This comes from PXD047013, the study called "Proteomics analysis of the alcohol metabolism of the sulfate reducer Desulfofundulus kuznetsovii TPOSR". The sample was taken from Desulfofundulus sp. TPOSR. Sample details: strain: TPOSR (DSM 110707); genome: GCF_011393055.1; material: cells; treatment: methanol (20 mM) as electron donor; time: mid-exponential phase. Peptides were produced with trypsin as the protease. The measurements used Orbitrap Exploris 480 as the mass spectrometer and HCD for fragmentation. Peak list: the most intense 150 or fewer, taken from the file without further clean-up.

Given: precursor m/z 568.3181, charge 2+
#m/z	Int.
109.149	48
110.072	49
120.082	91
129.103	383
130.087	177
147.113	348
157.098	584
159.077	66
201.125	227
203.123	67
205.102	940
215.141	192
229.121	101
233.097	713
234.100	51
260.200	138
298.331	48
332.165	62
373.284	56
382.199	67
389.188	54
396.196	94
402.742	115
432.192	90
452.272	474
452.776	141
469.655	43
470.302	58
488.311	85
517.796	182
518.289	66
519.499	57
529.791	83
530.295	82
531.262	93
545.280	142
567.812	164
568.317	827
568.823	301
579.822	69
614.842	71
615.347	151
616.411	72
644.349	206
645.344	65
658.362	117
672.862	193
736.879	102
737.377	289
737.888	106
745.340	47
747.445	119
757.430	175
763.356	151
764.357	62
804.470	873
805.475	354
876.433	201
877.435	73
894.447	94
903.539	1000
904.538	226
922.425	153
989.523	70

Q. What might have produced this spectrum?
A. TMVGMKDIIK [0.99]

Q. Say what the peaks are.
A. 903.54 -> y8 | 205.10 -> a2 | 804.47 -> y7 | 568.32 -> precursor^2 | 233.10 -> b2 | 157.10 -> internal VG | 452.27 -> y8^2 | 129.10 -> y1-H2O | 805.48 -> y7 isotope | 147.11 -> y1 | 568.82 -> precursor^2 isotope | 201.13 -> internal DI-CO | 904.54 -> y8 isotope | 876.43 -> b8 | 517.80 -> y9^2 | 130.09 -> y1-NH3 | 763.36 -> b7 | 452.78 -> y8^2 isotope | 260.20 -> y2 | 747.45 -> y6 | 402.74 -> y7^2 | 229.12 -> internal DI | 432.19 -> internal GMKD | 488.31 -> y4 | 877.44 -> b8 isotope | 616.41 -> y5 | 989.52 -> b9 | 764.36 -> b7 isotope | 332.17 -> b3 | 470.30 -> y4-H2O | 373.28 -> y3 | 389.19 -> b4 | 234.10 -> b2 isotope | 745.34 -> b7-H2O